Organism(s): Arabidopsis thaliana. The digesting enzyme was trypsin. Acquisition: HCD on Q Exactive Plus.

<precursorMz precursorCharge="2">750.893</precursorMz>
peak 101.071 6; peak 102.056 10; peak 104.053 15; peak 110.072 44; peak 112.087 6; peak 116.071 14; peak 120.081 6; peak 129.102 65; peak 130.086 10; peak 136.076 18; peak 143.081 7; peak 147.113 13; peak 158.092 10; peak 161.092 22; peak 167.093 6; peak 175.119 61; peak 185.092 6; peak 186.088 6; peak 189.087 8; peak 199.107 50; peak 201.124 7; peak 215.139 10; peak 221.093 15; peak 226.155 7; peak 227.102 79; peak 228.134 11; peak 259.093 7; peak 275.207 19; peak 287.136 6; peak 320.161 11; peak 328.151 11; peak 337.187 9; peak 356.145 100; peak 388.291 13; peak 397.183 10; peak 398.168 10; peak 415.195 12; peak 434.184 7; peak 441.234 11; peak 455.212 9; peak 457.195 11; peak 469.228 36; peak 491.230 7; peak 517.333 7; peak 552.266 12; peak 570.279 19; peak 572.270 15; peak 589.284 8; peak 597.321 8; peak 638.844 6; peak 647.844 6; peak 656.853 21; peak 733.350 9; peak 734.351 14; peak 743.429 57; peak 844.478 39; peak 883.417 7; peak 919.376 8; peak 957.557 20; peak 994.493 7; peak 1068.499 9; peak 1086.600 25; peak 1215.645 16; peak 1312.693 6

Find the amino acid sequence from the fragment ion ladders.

The 2+ precursor at m/z 750.893 corresponds to a neutral mass of 1499.771 Da.

Stepping through the y ions from the C-terminus, beginning from water plus a proton (19.018):
y1 147.113: +128.095 = K
y2 275.207: +128.094 = K
y3 388.291: +113.084 = L/I
y4 517.333: +129.042 = E
y6 743.429: +226.096 = a mass that would fit E + P
y7 844.478: +101.049 = T
y8 957.557: +113.079 = L/I
y9 1086.600: +129.043 = E
y10 1215.645: +129.045 = E
y11 1312.693: +97.048 = P
Last y -> MH+ (whole peptide): 188.09 = a mass that would fit S + T

So far the sequence reads (188.09 Da)PEELT(226.096 Da)ELKK, with masses in place of the unread parts. Any L could be I.

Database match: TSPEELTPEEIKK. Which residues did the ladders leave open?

188.09 = TS (calculated 188.080)
226.096 = PE (calculated 226.095)
Total: 1499.772 Da calculated, 1499.771 Da from the precursor.

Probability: 99%
Peak annotations: 356.145 internal PEE, 129.102 y(1)-H2O, 743.429 y(6), 844.478 y(7), 469.228 internal PEEL, 1086.600 y(9), 161.092 a(2), 656.853 y(11)^2, 957.557 y(8), 570.279 internal PEELT, 275.207 y(2), 1215.645 y(10), 388.291 y(3), 147.113 y(1), 328.151 internal TPE, 441.234 internal ELTP, 457.195 internal TPEE, 102.056 immonium E, 130.086 y(1)-NH3, 189.087 b(2), 597.321 internal PEEIK, 517.333 y(4), 1312.693 y(11), 647.844 y(11)-H2O^2